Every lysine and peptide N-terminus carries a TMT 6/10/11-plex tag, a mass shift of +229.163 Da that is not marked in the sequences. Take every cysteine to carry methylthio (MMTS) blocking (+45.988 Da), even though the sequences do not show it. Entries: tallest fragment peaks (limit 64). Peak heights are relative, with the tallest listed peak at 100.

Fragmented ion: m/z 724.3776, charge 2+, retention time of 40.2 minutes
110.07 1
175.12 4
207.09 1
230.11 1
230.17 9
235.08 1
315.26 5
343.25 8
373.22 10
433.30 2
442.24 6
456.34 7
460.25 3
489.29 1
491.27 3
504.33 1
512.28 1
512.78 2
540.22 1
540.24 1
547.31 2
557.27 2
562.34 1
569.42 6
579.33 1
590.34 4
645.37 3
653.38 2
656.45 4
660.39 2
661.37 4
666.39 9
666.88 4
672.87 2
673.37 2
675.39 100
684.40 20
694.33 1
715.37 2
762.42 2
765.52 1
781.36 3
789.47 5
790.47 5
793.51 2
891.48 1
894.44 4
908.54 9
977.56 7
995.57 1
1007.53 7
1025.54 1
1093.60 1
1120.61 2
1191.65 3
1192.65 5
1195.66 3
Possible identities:
1. ILLSHDS[+79.9663]PTR, probability 0.99
Chemical formula: C57[13C]4H104N16[15N]O21P
Matched intensity: 67%
Bond coverage: 8 of 9
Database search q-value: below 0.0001
Protein's organism: Mus musculus
Measured neutral mass: 1446.741 Da
Fragment matches: y1+ 175.12; y3+ 373.22; y4+ 540.22; b1+ 343.25; b2+ 456.34; b3+ 569.42; b4+ 656.45; b5+ 793.51; b6+ 908.54; y4-H3PO4+ 442.24; y5-H3PO4+ 557.27; y6-H3PO4+ 694.33; y7-H3PO4+ 781.36; y8-H3PO4+ 894.44; y9-H3PO4+ 1007.53; b7-H3PO4+ 977.56; b7-H3PO4++ 489.29; a1+ 315.26; a5+ 765.52; precursor-H3PO4++ 675.39; precursor-H2O++ 715.37; Imm-H 110.07; tag ion 230.17

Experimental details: The sample under study is from Mus musculus. The sample: strain: C57BL/6J; material: quadriceps muscle; extract: TiO2 phosphopeptide enrichment (acetyl-lysine flow-through); sex: male; mixed groups: young, aged, aged + Corylin, pooled reference. The protease used was trypsin. Instrument of acquisition: Orbitrap Fusion Lumos.